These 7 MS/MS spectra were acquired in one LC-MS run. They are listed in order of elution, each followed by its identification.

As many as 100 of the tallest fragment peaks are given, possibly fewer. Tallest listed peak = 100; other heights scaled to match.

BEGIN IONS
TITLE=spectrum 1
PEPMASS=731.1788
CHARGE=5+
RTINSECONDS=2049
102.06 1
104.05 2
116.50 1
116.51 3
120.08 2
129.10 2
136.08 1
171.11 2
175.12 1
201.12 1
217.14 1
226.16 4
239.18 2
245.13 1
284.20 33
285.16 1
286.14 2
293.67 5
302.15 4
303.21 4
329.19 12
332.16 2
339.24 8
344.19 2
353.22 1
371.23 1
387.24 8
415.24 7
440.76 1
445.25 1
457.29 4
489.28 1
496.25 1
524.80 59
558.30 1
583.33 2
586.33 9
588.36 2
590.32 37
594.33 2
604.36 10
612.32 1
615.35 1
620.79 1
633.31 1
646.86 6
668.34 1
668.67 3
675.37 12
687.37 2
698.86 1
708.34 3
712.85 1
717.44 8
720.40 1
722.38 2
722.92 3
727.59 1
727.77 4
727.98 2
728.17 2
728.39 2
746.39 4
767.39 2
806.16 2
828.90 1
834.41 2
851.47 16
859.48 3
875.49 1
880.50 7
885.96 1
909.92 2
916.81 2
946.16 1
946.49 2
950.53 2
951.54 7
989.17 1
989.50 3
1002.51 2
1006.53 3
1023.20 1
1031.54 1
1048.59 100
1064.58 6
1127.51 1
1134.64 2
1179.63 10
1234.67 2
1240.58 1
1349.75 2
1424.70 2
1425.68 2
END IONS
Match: GFNLHQWEDLLAPKPPPAPKPESGGTAETPADKR
Confidence in the match: highly likely
Other candidates: none close
Mods: none
Formula: C164H251N45O50
Matched intensity: 13%
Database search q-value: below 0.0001
What each peak is: immonium E 102.06 | immonium F 120.08 | y(1) 175.12 | y(5)-NH3++ 285.16 | y(5)++ 293.67 | y(2) 303.21 | y(6)++ 344.19 | y(4) 489.28 | y(5) 586.33 | b(10)++ 620.79 | y(20)+++ 668.34 | y(20)+++ 13C 668.67 | y(6) 687.37 | y(14)++ 708.34 | b(12)++ 712.85 | precursor-NH3^5 727.77 | precursor-NH3^5 13C 727.98 | precursor-NH3^5 13C2 728.17 | b(20)+++ 746.39 | b(27)+++ 946.16 | b(27)+++ 13C 946.49 | b(28)+++ 989.17 | b(28)+++ 13C 989.50 | b(18)++ 1006.53 | b(10) 1240.58 | b(12) 1424.70
Probably mixed in: IGIMPAYIFKPGR (2+, m/z 731.91): b(2) 171.11 | b(3) 284.20 | y(3) 329.19 | b(4) 415.24 | y(4) 457.29 | b(6) 583.33 | y(5) 604.36 | y(6) 717.44 | b(8) 859.48 | y(7) 880.50 | y(8) 951.54 | y(9) 1048.59 | b(10) 1134.64 | y(10) 1179.63

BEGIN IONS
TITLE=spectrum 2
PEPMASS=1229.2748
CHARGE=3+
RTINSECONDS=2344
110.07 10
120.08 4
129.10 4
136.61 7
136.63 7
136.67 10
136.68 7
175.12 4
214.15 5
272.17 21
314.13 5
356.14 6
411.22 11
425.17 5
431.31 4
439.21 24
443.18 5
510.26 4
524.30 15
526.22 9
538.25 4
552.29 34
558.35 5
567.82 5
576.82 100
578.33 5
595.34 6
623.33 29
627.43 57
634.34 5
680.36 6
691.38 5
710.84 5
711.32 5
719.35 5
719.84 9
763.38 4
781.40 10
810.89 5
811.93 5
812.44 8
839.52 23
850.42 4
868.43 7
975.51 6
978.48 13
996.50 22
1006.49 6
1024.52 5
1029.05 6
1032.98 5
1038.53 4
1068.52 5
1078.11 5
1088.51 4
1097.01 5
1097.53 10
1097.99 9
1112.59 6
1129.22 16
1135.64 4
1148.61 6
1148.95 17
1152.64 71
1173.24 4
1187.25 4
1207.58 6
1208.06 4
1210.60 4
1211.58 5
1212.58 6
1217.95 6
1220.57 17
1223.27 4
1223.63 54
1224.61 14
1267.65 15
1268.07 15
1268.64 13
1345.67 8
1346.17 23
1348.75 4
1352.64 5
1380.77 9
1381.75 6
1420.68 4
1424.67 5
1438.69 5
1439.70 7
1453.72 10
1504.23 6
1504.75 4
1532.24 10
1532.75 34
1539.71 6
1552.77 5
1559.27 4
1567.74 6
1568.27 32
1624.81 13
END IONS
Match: LGMHLAGTSQPEESISYFDEILDPSEPDPVRKK
Confidence in the match: almost certain
Other candidates: none close
Mods: none
Formula: C162H253N41O55S
Matched intensity: 63%
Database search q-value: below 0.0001
What each peak is: immonium H 110.07 | immonium F 120.08 | y(1)-H2O 129.10 | int. PSE 314.13 | int. PEE 356.14 | a(4) 411.22 | y(3) 431.31 | b(4) 439.21 | int. PEES 443.18 | a(5) 524.30 | int. PSEPD 526.22 | b(5) 552.29 | y(10)-H2O++ 567.82 | y(10)++ 576.82 | a(6) 595.34 | b(6) 623.33 | y(5) 627.43 | y(11)++ 634.34 | b(7) 680.36 | b(14)-H2O++ 710.84 | b(14)-NH3++ 711.32 | b(14)++ 719.84 | b(8)-H2O 763.38 | b(8) 781.40 | b(16)-H2O++ 810.89 | y(14)++ 811.93 | y(7) 839.52 | b(9)-H2O 850.42 | b(9) 868.43 | b(10)-H2O 978.48 | b(10) 996.50 | y(17)++ 1024.52 | b(20)++ 1097.01 | y(10) 1152.64 | precursor-H2O+++ 1223.27 | y(21)-H2O++ 1223.63 | y(11) 1267.65 | y(23)++ 1345.67 | y(23)++ 13C 1346.17 | y(12) 1380.77 | b(14) 1438.69 | b(14) 13C 1439.70 | y(27)++ 1532.24 | y(27)++ 13C 1532.75 | y(28)-NH3++ 1559.27 | y(28)++ 1567.74

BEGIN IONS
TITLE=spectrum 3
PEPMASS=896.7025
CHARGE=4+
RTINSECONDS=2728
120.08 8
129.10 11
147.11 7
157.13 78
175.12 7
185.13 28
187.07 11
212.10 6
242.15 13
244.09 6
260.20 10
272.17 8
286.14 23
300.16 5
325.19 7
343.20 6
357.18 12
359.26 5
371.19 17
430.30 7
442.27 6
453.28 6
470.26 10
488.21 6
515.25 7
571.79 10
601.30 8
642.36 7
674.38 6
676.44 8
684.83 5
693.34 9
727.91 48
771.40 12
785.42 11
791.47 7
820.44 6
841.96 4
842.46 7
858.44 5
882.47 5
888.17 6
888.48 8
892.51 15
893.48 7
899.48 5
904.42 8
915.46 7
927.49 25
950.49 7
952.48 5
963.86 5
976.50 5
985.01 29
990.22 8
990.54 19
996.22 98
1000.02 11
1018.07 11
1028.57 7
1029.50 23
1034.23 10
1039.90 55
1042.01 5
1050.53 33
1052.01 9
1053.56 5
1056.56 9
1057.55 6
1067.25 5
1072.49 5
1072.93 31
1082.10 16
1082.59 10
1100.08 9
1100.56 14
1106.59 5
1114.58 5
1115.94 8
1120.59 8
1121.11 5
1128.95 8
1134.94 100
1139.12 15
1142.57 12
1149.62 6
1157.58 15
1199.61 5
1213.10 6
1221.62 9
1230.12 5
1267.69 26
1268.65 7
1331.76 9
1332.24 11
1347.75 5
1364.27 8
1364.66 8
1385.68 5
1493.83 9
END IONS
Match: DLRTGVESGNIQDVMDGNLDPFIEAMLRGHKR
Confidence in the match: highly likely
Other candidates: none close
Mods: none
Formula: C151H247N47O50S2
Matched intensity: 28%
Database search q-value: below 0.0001
What each peak is: immonium F 120.08 | y(1) 175.12 | int. GVE 286.14 | int. IQD 357.18 | b(10)++ 515.25 | b(11)++ 571.79 | b(6) 642.36 | b(13)-NH3++ 684.83 | b(13)++ 693.34 | y(12)++ 727.91 | b(7) 771.40 | y(13)++ 785.42 | y(14)++ 841.96 | y(14)++ 13C 842.46 | b(8) 858.44 | b(9) 915.46 | y(16)++ 927.49 | y(17)-NH3++ 976.50 | y(17)++ 985.01 | b(10) 1029.50 | y(18)-NH3++ 1042.01 | y(18)++ 1050.53 | y(19)++ 1100.08 | a(11) 1114.58 | b(11) 1142.57 | y(20)++ 1157.58 | y(21)-NH3++ 1213.10 | y(21)++ 1221.62 | b(13) 1385.68
Probably mixed in: AIGEVMPNLKGSLNGASFRVPTPTGSLTDFVAVLK (4+, m/z 897.49): y(1) 147.11 | b(2) 185.13 | b(3) 242.15 | y(2) 260.20 | y(3) 359.26 | b(4) 371.19 | y(4) 430.30 | b(5) 470.26 | b(6) 601.30 | y(6) 676.44 | y(7) 791.47 | y(8) 892.51 | y(13) 1347.75

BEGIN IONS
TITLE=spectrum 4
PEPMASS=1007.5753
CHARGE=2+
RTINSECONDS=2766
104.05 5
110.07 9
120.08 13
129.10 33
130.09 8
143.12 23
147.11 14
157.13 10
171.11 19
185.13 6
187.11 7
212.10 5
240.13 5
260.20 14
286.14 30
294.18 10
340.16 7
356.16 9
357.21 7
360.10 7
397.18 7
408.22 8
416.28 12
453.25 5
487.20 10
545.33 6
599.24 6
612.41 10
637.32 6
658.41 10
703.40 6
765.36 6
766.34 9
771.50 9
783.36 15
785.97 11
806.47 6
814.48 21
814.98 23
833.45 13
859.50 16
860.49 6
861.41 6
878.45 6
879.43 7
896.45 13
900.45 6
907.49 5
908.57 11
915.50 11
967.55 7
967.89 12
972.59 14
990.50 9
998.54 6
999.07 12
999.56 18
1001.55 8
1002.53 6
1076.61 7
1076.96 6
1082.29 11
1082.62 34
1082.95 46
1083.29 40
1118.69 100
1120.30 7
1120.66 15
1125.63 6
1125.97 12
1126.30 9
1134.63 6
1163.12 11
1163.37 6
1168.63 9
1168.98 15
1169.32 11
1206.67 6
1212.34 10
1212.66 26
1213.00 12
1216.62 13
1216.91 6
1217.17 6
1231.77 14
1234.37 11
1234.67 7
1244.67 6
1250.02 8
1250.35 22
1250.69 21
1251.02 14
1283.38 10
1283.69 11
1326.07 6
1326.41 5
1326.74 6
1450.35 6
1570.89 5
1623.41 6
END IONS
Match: ALSDGPNQIPLHLLEGVLK
Confidence in the match: almost certain
Other candidates: none close
Mods: none
Formula: C91H152N24O27
Matched intensity: 36%
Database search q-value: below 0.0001
What each peak is: immonium H 110.07 | y(1)-H2O 129.10 | y(1)-NH3 130.09 | y(1) 147.11 | a(2) 157.13 | b(2) 185.13 | y(2) 260.20 | int. EGV 286.14 | int. PNQ 340.16 | y(4) 416.28 | int. PNQI 453.25 | y(5) 545.33 | y(6) 658.41 | b(8)-H2O 765.36 | b(8)-NH3 766.34 | y(7) 771.50 | b(8) 783.36 | y(14)++ 785.97 | y(15)++ 814.48 | y(15)++ 13C 814.98 | b(9)-H2O 878.45 | b(9)-NH3 879.43 | b(9) 896.45 | y(8) 908.57 | y(17)++ 915.50 | precursor-NH3++ 999.07 | y(10) 1118.69 | y(11) 1231.77

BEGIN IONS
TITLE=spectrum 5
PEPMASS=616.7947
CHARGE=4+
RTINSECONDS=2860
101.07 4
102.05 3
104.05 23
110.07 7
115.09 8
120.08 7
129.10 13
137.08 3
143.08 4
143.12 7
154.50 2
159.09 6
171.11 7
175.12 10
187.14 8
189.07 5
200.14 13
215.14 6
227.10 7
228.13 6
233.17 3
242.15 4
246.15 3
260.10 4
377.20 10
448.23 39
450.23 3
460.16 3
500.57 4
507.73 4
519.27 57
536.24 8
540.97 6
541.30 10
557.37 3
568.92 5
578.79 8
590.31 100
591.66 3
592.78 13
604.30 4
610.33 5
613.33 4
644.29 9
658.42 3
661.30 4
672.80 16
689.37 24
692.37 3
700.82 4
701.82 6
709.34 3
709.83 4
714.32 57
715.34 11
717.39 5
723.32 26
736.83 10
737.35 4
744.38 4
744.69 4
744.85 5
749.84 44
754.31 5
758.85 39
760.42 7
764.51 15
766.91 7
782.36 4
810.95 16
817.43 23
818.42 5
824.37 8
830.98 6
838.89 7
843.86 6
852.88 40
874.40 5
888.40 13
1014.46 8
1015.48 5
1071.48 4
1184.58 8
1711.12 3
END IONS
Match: MNSHFHFLGICGTAMGAVAAAMAR
Confidence in the match: almost certain
Other candidates: none close
Mods: none
Formula: C106H166N32O28S4
Matched intensity: 71%
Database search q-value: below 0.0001
What each peak is: immonium M 104.05 | immonium H 110.07 | int. AA-CO 115.09 | immonium F 120.08 | int. AA 143.08 | int. LG-CO 143.12 | int. LG 171.11 | y(1) 175.12 | int. MG 189.07 | int. GAV 228.13 | int. AVA 242.15 | y(2) 246.15 | int. AMG 260.10 | y(3) 377.20 | y(4) 448.23 | b(8)++ 507.73 | y(5) 519.27 | b(9)++ 536.24 | b(16)+++ 568.92 | y(6) 590.31 | b(10)++ 592.78 | b(11)++ 644.29 | b(12)++ 672.80 | y(7) 689.37 | b(13)-H2O++ 714.32 | b(13)++ 723.32 | b(14)-H2O++ 749.84 | b(6) 754.31 | b(14)++ 758.85 | y(8) 760.42 | y(9) 817.43 | b(15)++ 824.37 | b(16)-H2O++ 843.86 | b(16)++ 852.88 | b(17)++ 888.40 | b(8) 1014.46 | b(9) 1071.48 | b(10) 1184.58

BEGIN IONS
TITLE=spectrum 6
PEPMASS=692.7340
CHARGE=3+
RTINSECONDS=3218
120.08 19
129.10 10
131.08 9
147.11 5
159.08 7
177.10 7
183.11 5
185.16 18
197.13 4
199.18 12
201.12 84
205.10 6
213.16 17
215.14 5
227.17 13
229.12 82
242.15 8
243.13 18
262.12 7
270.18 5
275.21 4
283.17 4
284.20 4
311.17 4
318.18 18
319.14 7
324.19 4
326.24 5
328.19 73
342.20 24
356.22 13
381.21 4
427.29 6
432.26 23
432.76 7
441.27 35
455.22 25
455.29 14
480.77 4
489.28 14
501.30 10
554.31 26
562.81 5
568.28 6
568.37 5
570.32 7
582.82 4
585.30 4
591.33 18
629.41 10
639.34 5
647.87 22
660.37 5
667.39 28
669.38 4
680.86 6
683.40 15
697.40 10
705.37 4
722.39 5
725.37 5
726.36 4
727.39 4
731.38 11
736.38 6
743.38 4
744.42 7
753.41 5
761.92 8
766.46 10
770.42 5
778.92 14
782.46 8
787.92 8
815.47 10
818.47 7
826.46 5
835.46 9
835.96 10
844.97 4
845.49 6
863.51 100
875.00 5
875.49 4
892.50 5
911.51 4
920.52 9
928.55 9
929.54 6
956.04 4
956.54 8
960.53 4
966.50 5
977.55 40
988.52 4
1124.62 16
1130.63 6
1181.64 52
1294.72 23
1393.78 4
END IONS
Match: DIVLLEVLGFNPVIVHGGGK
Confidence in the match: almost certain
Other candidates: none close
Mods: none
Formula: C97H158N24O26
Matched intensity: 73%
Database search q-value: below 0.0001
What each peak is: immonium F 120.08 | y(1)-H2O 129.10 | y(3)++ 131.08 | y(1) 147.11 | int. GF-CO 177.10 | int. IV-CO 185.16 | int. PV 197.13 | int. LL-CO 199.18 | a(2) 201.12 | int. GF 205.10 | int. IV 213.16 | int. LE-CO 215.14 | int. LL 227.17 | b(2) 229.12 | int. LE 243.13 | int. FN 262.12 | int. VLG 270.18 | int. NPV 311.17 | y(4) 318.18 | int. GFN 319.14 | int. LEV-H2O 324.19 | int. IVL 326.24 | b(3) 328.19 | int. LEV 342.20 | int. LLE 356.22 | b(4) 441.27 | y(10)-NH3++ 480.77 | y(10)++ 489.28 | y(6) 554.31 | y(11)++ 562.81 | y(12)-NH3++ 582.82 | y(12)++ 591.33 | y(13)++ 647.87 | y(7) 667.39 | b(6) 683.40 | y(14)++ 697.40 | y(15)-NH3++ 753.41 | y(15)++ 761.92 | y(8) 766.46 | b(7) 782.46 | y(16)++ 818.47 | y(9) 863.51 | y(17)++ 875.00 | b(19)-H2O++ 956.54 | y(10)-NH3 960.53 | y(10) 977.55 | y(11) 1124.62 | y(12) 1181.64 | y(13) 1294.72 | y(14) 1393.78

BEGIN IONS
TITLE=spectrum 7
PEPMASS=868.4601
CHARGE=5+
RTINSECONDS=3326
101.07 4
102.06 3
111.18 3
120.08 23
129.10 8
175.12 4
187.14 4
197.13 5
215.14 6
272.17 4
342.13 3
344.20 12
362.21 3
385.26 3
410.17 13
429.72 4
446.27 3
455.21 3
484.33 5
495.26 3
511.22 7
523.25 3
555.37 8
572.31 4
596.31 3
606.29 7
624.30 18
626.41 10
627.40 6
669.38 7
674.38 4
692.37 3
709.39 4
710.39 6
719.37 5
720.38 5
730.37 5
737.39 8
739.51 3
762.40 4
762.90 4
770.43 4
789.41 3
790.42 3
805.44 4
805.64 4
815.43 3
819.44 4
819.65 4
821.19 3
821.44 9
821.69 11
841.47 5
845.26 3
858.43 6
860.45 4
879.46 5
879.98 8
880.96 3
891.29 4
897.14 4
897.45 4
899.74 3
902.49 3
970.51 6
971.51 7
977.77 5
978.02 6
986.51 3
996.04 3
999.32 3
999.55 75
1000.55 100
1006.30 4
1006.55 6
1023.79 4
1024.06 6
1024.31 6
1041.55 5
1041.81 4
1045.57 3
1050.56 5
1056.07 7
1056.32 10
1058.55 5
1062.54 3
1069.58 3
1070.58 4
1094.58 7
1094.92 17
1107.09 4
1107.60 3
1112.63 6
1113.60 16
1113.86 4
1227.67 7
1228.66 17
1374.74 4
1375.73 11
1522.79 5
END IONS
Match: SATKGDGIQLSPPVIFSLERAIEYIEPDELVEATPHFIR
Confidence in the match: highly likely
Other candidates: none close
Mods: none
Formula: C197H309N49O61
Matched intensity: 13%
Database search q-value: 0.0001
What each peak is: immonium Q 101.07 | immonium E 102.06 | immonium F 120.08 | y(1) 175.12 | b(9)++ 429.72 | y(5) 669.38 | b(8) 730.37 | y(13)++ 762.40 | y(13)++ 13C 762.90 | y(6) 770.43 | y(7) 841.47 | b(9) 858.43 | y(8) 970.51 | b(10) 971.51 | b(11) 1058.55 | y(9) 1069.58 | y(9) 13C 1070.58
Probably mixed in: ITFFDIPLDLDSIAR (2+, m/z 868.47): b(2) 215.14 | b(3) 362.21 | y(4) 446.27 | b(5) 624.30 | b(6) 737.39 | y(7) 789.41 | y(8) 902.49 | y(9) 999.55 | y(10) 1112.63 | y(11) 1227.67

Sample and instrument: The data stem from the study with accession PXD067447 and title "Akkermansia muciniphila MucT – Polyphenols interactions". In terms of species, the sample is from Akkermansia muciniphila ATCC BAA-835. Experimental condition: strain: MucT (ATCC BAA-835); material: cells; medium: basal medium; treatment: vehicle control; time: 12 h. Protein digestion was performed with trypsin. Mass spectrometer Orbitrap Exploris 480, fragmentation HCD.